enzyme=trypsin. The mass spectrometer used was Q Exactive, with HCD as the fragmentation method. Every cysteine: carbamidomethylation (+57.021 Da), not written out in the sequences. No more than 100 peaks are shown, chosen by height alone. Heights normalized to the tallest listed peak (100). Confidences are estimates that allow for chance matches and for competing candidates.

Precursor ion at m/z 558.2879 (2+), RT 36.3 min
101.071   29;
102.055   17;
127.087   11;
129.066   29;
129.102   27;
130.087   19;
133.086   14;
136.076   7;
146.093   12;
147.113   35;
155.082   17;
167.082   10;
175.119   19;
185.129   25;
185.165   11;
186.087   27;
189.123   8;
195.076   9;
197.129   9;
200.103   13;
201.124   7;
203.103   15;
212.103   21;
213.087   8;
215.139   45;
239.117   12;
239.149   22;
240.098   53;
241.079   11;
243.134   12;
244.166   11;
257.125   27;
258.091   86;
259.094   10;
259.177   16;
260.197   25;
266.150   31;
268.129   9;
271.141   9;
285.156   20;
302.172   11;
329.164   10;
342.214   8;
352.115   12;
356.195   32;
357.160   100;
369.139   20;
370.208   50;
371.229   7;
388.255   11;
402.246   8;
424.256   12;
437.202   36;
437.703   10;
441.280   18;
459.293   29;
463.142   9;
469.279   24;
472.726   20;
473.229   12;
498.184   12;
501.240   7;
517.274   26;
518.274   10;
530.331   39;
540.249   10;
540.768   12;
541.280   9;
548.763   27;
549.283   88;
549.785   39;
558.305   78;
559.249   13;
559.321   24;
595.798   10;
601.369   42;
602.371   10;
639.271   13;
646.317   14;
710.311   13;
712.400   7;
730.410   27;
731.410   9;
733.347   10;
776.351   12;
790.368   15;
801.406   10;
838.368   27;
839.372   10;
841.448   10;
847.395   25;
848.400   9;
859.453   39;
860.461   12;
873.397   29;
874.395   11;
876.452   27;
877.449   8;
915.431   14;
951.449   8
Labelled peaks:
147.113,y1 +K
260.197,y2 +L
388.255,y3 +Q
459.293,y4 +A
530.331,y5 +A
601.369,y6 +A
730.410,y7 +E
859.453,y8 +E
257.125,b2 +QQ
129.102,y1-H2O
130.087,y1-NH3
371.229,y3-NH3
441.280,y4-H2O
712.400,y7-H2O
841.448,y8-H2O
239.117,b2-H2O
240.098,b2-NH3
369.139,b3-NH3
498.184,b4-NH3
639.271,b6-H2O
710.311,b7-H2O
838.368,b8-H2O
951.449,b9-H2O
101.071,a1
549.283,prec-H2O++
271.141,int. AAQ
102.055,imm E
549.785,prec-H2O++ isotope
602.371,y6 isotope
731.410,y7 isotope
839.372,b8-H2O isotope
860.461,y8 isotope
Matches: {"QQEEAAAQLK": "very strong"}
Mods: none; Neutral mass: 1114.561 Da